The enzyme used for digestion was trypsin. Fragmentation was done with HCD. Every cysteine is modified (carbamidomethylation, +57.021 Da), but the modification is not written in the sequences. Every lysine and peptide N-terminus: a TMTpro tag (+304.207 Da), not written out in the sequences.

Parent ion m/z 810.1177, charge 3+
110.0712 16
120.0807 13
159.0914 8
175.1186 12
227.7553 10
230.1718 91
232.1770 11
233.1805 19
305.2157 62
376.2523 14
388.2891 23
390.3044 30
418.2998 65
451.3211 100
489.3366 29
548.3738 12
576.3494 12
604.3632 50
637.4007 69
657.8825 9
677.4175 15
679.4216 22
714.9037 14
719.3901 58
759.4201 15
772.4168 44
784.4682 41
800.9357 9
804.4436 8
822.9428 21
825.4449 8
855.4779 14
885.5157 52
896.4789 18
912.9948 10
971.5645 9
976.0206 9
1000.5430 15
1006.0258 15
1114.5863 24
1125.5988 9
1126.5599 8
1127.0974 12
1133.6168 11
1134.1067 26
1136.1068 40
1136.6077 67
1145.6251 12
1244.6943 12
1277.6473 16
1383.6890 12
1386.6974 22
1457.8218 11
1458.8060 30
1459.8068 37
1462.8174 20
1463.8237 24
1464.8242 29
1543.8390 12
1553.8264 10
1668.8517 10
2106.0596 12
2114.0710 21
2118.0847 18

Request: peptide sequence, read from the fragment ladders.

For the precursor at m/z 810.1177 in charge state 3+, the neutral mass is 2427.331 Da.

Series: y; read from: C-terminus; start: water plus a proton (19.018):
y1 451.3211: +432.3033 = K(+304.21)
y2 637.4007: +186.0796 = W
y3 784.4682: +147.0675 = F
y4 885.5157: +101.0475 = T
y5 1000.5430: +115.0273 = D
y6 1114.5863: +114.0433 = N
y7 1277.6473: +163.0610 = Y
Step from the final y ion to the whole peptide (MH+): 1150.69 = residues not identified by this step

b ladder, starting at 1.007 for a proton, read from the N-terminus:
b1 418.2998: +417.2925 = L/I with the terminal +304.21
b2 489.3366: +71.0368 = A
b3 604.3632: +115.0266 = D
b4 719.3901: +115.0269 = D
b? 1543.8390: +824.4489 = residues not identified by this step

Joining the ladders at b 719.3901 and y 1277.6473: 432.31 = K(+304.21)

This spectrum was matched to IADDKYNDTFWK, which has a computed mass of 2427.326 Da. The mass differences alone cannot distinguish L from I.

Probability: 99%
Identified fragments:
451.32  y1
637.40  y2
418.30  b1
305.22  whole tag
719.39  b4
885.52  y4
604.36  b3
772.42  b8^2
784.47  y3
390.30  a1
489.34  b2
1114.59  y6
822.94  b9^2
896.48  b10^2
1277.65  y7
1000.54  y5
1006.03  y11^2
855.48  y8^2
714.90  b7^2
120.08  F immonium
576.35  b5^2
1543.84  b8
912.99  y9^2
657.88  b6^2
825.44  internal DKYN
804.44  precursor-NH3^3
159.09  W immonium